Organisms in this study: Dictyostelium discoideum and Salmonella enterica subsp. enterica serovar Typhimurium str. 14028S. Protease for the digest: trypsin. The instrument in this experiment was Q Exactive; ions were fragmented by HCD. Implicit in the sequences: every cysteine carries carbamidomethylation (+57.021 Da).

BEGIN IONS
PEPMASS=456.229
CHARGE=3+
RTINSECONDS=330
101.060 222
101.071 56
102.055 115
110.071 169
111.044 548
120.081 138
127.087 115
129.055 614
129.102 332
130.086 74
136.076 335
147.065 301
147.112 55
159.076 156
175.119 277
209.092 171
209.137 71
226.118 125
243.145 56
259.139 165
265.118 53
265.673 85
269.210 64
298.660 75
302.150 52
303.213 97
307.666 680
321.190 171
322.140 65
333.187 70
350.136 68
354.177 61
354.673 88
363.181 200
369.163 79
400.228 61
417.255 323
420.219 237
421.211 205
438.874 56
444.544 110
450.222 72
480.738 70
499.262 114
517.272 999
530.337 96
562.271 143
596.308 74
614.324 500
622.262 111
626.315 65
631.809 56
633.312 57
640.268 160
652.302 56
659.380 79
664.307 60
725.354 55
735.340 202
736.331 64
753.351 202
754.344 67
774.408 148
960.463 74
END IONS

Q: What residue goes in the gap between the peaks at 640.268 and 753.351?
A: The distance between the peaks is 113.083, which fits the residue mass of leucine or isoleucine (L/I), 113.084.

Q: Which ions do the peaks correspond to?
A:
ion	m/z
y1 +R	175.119
y3 +GT	333.187
y4 +S	420.219
y5 +P	517.272
y5++	259.139
y6 +P	614.324
y6++	307.666
y12++	633.312
b2 +TG	159.076
b6	640.268
b7 +L	753.351
y5-H2O	499.262
y6-H2O	596.308
y6-H2O++	298.660
b6-H2O	622.262
b7-H2O	735.340
b7-NH3	736.331
a7	725.354
parent-H2O+++	450.222
imm. Q	101.071
imm. E	102.055
imm. H	110.071

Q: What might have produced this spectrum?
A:
1. TGQEHSLPPSGTR 99%

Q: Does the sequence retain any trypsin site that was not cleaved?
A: None.

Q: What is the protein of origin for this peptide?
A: Extracellular superoxide dismutase [Cu-Zn] 3 (sodC, Q54RQ1, Dictyostelium discoideum), residues 267 to 279.

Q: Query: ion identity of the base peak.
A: m/z 517.272 represents y5, namely the last 5 residues (PSGTR), charge 1+.